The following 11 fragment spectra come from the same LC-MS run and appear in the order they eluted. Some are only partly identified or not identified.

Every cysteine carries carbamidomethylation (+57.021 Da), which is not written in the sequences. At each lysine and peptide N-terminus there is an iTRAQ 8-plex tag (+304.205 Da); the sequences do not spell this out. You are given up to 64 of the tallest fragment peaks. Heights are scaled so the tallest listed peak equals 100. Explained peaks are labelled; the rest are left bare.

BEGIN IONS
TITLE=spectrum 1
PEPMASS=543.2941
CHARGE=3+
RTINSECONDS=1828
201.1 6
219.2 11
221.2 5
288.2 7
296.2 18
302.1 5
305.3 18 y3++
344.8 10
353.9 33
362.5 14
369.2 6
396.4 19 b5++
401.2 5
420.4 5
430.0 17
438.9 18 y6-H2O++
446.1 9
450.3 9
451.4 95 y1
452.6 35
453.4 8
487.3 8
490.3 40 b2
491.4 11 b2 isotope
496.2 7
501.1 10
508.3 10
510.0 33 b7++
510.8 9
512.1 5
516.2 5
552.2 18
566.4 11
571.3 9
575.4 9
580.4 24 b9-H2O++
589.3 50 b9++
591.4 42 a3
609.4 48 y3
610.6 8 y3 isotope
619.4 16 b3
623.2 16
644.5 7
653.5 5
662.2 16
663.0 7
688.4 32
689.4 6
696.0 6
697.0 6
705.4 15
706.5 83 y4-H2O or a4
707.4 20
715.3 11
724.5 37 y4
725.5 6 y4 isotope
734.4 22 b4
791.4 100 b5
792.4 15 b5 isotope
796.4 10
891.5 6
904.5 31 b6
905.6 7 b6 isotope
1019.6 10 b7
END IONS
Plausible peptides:
* GQEN[+0.9840]GLDGTK, probability 98%

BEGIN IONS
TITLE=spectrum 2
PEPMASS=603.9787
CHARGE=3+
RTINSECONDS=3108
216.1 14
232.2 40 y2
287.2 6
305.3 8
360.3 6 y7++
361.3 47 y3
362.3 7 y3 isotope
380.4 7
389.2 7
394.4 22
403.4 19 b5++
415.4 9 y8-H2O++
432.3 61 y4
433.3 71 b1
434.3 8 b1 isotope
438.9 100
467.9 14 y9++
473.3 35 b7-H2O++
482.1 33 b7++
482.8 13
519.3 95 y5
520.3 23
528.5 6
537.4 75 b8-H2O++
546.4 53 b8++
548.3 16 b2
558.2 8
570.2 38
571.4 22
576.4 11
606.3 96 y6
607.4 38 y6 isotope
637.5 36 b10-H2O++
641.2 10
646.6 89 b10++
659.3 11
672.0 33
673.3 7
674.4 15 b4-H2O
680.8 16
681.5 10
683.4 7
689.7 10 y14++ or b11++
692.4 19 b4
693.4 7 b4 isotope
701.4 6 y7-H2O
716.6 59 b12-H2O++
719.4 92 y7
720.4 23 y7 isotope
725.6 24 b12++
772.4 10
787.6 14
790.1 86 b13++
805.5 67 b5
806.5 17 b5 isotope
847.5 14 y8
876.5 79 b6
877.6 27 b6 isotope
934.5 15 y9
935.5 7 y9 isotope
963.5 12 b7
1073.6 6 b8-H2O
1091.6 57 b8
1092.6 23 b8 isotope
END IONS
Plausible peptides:
* QN[+0.9840]GSLASQISSAEGR, probability 80%
* Q[+0.9840]NGSLASQISSAEGR, probability 20%
The doubt is over which residue is modified.

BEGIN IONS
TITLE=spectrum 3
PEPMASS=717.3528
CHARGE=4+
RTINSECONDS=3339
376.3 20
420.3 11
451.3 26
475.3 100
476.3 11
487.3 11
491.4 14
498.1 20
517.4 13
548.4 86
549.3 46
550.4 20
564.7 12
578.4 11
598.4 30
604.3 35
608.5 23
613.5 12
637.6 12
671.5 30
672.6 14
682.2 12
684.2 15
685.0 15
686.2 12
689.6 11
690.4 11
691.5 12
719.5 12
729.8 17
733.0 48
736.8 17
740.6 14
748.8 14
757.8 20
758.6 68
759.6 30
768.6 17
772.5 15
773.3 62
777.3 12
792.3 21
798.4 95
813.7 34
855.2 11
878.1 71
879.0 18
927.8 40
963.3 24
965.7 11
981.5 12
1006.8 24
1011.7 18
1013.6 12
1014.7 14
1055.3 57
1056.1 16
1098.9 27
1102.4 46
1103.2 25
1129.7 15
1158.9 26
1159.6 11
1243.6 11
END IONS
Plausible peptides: not identified

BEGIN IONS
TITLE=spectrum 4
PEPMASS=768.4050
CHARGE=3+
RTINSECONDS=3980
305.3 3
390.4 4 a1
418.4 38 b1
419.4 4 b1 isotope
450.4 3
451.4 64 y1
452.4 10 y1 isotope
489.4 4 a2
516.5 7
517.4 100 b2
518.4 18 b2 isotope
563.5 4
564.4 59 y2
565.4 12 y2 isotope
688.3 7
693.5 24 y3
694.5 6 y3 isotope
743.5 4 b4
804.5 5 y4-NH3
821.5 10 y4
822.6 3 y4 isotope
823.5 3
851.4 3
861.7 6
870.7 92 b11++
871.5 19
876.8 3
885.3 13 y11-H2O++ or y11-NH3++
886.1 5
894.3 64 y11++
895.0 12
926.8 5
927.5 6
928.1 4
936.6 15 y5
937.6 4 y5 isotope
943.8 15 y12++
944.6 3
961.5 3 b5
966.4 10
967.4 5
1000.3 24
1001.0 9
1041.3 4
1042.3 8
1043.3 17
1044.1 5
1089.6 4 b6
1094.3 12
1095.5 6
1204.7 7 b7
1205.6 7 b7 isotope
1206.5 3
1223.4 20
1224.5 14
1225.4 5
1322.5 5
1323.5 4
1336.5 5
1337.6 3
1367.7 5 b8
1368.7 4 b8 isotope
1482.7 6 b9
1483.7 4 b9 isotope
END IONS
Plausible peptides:
* IVPEW[+31.9898]QDYDQEIK, probability 90%

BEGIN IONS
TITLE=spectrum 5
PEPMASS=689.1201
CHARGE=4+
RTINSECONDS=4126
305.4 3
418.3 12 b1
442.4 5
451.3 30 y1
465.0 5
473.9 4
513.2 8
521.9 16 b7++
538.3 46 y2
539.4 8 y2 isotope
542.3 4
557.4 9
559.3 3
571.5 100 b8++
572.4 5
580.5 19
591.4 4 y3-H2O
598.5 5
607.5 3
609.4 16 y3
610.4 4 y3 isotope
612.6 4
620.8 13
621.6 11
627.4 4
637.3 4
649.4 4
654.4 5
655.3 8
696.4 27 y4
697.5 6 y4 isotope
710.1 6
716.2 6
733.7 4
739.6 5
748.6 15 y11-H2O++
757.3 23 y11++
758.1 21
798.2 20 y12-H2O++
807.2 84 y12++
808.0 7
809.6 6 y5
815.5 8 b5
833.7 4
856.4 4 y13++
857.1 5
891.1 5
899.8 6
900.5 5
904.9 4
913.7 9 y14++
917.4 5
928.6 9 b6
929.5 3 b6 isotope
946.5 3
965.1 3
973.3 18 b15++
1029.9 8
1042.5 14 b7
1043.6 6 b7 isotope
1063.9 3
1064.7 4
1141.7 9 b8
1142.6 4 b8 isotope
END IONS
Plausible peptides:
* LGED[-18.0106]NINVVEGNEQFISASK, probability 65%
* LGE[-18.0106]DNINVVEGNEQFISASK, probability 20%
The doubt is over which residue is modified.

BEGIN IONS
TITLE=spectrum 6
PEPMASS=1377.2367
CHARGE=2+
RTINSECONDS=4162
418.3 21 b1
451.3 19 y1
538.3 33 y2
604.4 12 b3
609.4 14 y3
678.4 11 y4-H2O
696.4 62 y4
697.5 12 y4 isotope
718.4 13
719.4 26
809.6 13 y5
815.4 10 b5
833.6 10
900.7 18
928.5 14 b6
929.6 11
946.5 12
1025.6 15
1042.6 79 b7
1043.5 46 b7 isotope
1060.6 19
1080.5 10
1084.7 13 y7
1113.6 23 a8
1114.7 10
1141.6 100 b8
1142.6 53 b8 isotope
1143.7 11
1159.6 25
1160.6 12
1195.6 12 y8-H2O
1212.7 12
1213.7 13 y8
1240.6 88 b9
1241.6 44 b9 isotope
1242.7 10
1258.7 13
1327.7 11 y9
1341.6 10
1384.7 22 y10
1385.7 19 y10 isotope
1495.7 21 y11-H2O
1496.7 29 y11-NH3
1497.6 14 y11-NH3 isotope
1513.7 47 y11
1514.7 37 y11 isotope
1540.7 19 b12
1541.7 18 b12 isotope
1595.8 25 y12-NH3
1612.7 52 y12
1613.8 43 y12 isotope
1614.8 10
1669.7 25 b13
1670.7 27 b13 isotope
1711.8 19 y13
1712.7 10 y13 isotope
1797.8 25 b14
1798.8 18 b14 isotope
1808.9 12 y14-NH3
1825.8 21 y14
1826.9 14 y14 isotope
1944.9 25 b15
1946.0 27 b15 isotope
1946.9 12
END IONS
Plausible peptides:
* LGED[-18.0106]NINVVEGNEQFISASK, probability 75%
* LGE[-18.0106]DNINVVEGNEQFISASK, probability 5%
* another sequence or form, probability 20%
The doubt is over which residue is modified.

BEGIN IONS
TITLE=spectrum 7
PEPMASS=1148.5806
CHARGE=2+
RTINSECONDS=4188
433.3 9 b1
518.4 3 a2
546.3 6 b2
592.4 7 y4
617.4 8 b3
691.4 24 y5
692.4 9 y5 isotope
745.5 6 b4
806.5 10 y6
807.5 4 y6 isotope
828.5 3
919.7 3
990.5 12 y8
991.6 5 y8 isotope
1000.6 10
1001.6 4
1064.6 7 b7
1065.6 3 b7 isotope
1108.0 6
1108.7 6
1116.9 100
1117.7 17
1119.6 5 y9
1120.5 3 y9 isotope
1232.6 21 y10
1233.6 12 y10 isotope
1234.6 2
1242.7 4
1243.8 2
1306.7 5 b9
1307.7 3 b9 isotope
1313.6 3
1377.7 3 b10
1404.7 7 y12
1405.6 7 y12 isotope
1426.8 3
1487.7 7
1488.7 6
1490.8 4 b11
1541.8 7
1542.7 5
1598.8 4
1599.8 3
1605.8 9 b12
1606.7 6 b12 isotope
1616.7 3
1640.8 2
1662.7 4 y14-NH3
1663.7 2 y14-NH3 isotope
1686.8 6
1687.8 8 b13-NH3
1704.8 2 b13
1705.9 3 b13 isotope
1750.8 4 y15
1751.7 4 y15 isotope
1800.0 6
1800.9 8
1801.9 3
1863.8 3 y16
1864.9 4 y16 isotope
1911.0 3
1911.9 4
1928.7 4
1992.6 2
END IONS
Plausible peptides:
* QLAQM[+15.9949]GDLEAIDVAQW[+31.9898]R, probability 85%
* another sequence or form, probability 15%

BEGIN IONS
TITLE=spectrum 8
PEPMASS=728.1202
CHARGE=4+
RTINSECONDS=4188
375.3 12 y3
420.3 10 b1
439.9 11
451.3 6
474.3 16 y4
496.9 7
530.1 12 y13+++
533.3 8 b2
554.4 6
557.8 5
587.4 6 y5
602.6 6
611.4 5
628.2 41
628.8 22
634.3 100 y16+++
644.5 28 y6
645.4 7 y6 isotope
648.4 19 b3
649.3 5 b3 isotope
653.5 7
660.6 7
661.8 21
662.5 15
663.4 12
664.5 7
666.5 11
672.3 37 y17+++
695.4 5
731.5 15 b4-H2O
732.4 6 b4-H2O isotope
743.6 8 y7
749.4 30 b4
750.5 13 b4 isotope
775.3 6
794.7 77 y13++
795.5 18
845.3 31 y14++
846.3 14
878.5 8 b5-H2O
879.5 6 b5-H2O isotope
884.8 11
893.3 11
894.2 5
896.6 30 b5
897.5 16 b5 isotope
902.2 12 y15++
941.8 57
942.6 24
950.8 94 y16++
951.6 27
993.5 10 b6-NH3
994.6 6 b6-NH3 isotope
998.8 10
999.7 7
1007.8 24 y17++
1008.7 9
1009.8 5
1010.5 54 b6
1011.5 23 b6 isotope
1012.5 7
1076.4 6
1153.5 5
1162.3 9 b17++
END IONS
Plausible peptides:
* DLDTFNPNTPEW[+31.9898]REDVGLVVTR, probability 80%
* another sequence or form, probability 20%

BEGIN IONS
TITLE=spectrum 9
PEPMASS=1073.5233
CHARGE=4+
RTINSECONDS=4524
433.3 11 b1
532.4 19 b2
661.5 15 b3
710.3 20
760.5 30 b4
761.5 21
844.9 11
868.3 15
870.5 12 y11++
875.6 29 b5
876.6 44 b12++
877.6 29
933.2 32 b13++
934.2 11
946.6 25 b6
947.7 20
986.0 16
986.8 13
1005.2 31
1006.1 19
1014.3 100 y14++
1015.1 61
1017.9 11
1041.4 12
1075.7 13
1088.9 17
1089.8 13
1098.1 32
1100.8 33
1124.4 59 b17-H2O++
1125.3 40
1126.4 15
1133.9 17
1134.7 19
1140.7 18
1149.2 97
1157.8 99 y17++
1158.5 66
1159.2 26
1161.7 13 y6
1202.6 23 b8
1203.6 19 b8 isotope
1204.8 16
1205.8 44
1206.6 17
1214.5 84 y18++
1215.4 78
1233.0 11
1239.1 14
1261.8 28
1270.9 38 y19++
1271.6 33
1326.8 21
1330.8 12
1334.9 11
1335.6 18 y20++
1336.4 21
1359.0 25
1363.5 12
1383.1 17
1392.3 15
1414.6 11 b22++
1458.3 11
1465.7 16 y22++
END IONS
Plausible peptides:
* QVEVDAQQCM[+15.9949]LEILDTAGTEQFTAMRDLYM[+31.9898]K, probability 75%
* QVEVDAQQCM[+15.9949]LEILDTAGTEQFTAM[+31.9898]RDLYMK, probability 10%
* another sequence or form, probability 15%
The doubt is over which residue is modified.

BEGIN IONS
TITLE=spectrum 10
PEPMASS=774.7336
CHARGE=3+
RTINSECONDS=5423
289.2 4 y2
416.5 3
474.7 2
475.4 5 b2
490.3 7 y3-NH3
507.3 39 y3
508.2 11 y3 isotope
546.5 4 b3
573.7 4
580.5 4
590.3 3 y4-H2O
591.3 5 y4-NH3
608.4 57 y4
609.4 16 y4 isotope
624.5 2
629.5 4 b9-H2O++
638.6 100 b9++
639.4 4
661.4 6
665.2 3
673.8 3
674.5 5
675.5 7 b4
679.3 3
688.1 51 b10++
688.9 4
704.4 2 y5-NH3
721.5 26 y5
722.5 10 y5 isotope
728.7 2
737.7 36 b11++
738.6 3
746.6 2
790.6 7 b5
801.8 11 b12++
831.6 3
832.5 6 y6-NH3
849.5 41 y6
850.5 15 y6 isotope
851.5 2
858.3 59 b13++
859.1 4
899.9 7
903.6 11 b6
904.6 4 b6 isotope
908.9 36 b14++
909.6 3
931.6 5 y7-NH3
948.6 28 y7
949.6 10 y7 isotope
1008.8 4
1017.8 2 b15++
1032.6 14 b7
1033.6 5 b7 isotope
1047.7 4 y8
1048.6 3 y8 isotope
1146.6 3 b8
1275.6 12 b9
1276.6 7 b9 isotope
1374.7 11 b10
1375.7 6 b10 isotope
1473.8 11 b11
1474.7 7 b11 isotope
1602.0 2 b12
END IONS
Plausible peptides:
* GLAEDIENEVVQITW[+31.9898]NR, probability 90%

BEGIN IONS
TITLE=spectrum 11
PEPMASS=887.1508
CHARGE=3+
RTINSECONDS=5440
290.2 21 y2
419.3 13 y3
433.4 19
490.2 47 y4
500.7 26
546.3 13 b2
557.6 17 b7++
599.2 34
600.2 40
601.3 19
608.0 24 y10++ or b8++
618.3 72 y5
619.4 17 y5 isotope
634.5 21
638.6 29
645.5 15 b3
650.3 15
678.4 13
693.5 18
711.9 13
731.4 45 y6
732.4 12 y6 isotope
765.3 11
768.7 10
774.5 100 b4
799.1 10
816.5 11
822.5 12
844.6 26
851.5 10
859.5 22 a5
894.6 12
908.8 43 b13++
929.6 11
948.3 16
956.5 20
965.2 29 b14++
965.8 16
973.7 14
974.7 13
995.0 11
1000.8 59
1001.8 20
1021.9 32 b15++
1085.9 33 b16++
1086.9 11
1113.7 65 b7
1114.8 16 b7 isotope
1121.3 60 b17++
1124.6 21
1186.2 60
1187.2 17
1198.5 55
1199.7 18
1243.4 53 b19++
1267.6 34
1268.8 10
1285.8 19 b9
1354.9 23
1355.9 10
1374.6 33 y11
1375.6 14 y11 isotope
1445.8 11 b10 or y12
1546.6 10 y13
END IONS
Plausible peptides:
* QLVEIILTACP[+15.9949]QELIQAEDR, probability 70%
* another sequence or form, probability 30%

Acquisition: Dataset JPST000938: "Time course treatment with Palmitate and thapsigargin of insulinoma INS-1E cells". The analysed material came from Rattus rattus. The sample: material: INS-1E insulinoma cells; strain: INS-1E. Digestion was done with trypsin. The instrument in this experiment was LTQ Orbitrap Velos; ions were fragmented by CID. Expect fragment mass errors of up to 0.5 m/z.